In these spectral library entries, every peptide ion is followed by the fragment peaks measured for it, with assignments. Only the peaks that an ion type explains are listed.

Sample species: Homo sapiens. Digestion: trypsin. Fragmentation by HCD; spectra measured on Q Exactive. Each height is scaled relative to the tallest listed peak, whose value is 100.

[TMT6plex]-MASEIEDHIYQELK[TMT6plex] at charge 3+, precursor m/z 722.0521
101.07(14) = immonium Q,
102.06(32) = immonium E,
104.05(7) = immonium M,
110.07(81) = immonium H,
136.08(30) = immonium Y,
230.17(71) = intact tag,
376.28(100) = y1,
489.36(11) = y2,
571.78(8) = b8²⁺,
618.41(11) = y3,
648.32(10) = b4,
761.41(6) = b5,
890.45(7) = b6,
909.53(18) = y5,
1005.48(31) = b7
Reliability: almost certain, 99%

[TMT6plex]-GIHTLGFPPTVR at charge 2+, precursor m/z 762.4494
110.07(40) = immonium H,
112.09(3) = immonium R-NH3,
120.08(9) = immonium F,
158.09(5) = y1-NH3,
175.12(57) = y1,
230.17(100) = intact tag,
239.12(3) = int HT,
251.15(3) = int IH,
257.16(3) = y2-NH3,
259.20(12) = a1,
274.19(4) = y2,
278.15(8) = int PPT-H2O,
287.19(64) = b1,
296.16(11) = int PPT,
372.28(57) = a2,
395.23(8) = int PPTV,
395.74(3) = b6-H2O²⁺,
400.28(48) = b2,
404.75(23) = b6²⁺,
455.26(12) = y4-NH3,
472.29(3) = y4,
478.28(8) = b7²⁺,
526.81(4) = b8²⁺,
537.34(36) = b3,
552.31(52) = y5-NH3,
569.34(51) = y5,
610.39(3) = a4,
620.38(10) = b4-H2O,
638.39(22) = b4,
716.41(10) = y6,
723.47(4) = a5,
733.46(3) = b5-H2O,
751.47(14) = b5,
753.45(18) = precursor-H2O²⁺,
773.43(32) = y7,
808.49(37) = b6,
886.52(28) = y8,
927.56(31) = a7,
937.56(3) = b7-H2O,
955.56(33) = b7,
987.56(36) = y9,
1107.59(2) = y10-NH3,
1124.62(37) = y10,
1237.70(3) = y11
Reliability: almost certain, 99%